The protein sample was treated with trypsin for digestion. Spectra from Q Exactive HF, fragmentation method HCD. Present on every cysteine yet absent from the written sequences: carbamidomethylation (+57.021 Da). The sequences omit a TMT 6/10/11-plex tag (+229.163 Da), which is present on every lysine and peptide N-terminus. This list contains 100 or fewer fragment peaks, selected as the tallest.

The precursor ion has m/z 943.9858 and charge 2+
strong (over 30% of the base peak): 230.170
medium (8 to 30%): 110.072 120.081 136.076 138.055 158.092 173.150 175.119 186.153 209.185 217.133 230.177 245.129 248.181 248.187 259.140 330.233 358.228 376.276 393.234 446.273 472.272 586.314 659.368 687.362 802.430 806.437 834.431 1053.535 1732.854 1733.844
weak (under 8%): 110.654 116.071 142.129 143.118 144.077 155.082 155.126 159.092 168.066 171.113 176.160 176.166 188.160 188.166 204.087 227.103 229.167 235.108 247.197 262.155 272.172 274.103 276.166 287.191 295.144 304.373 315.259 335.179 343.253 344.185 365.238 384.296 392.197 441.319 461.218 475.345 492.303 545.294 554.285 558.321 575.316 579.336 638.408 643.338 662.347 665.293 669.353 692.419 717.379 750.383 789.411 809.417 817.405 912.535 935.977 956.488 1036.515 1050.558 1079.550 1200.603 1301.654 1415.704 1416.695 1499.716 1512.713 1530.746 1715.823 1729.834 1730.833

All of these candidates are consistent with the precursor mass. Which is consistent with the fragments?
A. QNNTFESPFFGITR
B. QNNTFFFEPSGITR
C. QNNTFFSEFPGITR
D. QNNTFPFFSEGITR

D, sequence QNNTFPFFSEGITR. Matched b and y ions stand at 12 for A, 12 for B, 12 for C and 16 for D.

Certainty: 0.99
Peak annotations: 230.170 -> cleaved tag, 175.119 -> y1+, 120.081 -> imm F, 358.228 -> b1+, 834.431 -> b5+, 687.362 -> b4+, 330.233 -> a1+, 446.273 -> y4+, 1053.535 -> y9+, 586.314 -> b3+, 806.437 -> a5+, 659.368 -> a4+, 259.140 -> y2-NH3+, 472.272 -> b2+, 158.092 -> y1-NH3+, 276.166 -> y2+, 392.197 -> int FPF, 1200.603 -> y10+, 662.347 -> y6+, 558.321 -> a3+, 669.353 -> b4-H2O+, 274.103 -> int SEG, 665.293 -> int PFFSEG, 956.488 -> y8+, 1416.695 -> y12+ isotope, 809.417 -> y7+, 1415.704 -> y12+, 817.405 -> b5-NH3+, 1036.515 -> y9-NH3+, 1512.713 -> y13-NH3+, 575.316 -> y5+, 1301.654 -> y11+